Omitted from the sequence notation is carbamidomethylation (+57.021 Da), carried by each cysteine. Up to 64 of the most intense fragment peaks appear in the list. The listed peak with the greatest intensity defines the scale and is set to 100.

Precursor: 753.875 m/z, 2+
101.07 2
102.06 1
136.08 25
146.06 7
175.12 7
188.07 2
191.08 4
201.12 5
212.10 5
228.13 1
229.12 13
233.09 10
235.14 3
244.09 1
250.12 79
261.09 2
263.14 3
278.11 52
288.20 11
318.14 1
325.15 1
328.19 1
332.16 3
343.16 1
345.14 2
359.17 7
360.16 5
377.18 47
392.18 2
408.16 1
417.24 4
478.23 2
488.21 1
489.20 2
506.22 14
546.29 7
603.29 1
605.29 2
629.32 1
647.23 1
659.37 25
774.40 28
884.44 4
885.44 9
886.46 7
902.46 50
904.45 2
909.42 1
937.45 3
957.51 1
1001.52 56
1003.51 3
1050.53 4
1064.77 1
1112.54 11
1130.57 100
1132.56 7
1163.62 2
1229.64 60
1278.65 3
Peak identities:
mz,ion
175.12,y1 +R
288.20,y2 +L
417.24,y3 +E
546.29,y4 +E
659.37,y5 +L
774.40,y6 +D
902.46,y7 +Q
1001.52,y8 +V
1130.57,y9 +E
1229.64,y10 +V
278.11,b2 +NY
377.18,b3 +V
506.22,b4 +E
605.29,b5 +V
884.44,y7-H2O
885.44,y7-NH3
261.09,b2-NH3
359.17,b3-H2O
360.16,b3-NH3
489.20,b4-NH3
250.12,a2
478.23,a4
201.12,internal VE-CO
228.13,internal VQ
229.12,internal VE
235.14,internal YV-CO
244.09,internal QD
263.14,internal YV
328.19,internal VEV
343.16,internal VQD
392.18,internal YVE
101.07,Imm-Q
102.06,Imm-E
136.08,Imm-Y
Leading candidate: NYVEVQDLEELR
ID confidence: 99%
Other candidates: n/a
Mods: none | Explained intensity: 88% | Source protein: Dynein axonemal heavy chain 7 (Dhc36C, A0A6H2EJG3) | Stretches of unproven order: N1-Y2

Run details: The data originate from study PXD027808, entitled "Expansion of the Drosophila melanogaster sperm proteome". The sample was prepared from Drosophila melanogaster. Experimental condition: strain: w1118; material: sperm from seminal vesicles; time: 7 days old; medium: cornmeal medium. Proteins were subjected to digestion with trypsin. Note that the instrument was Q Exactive.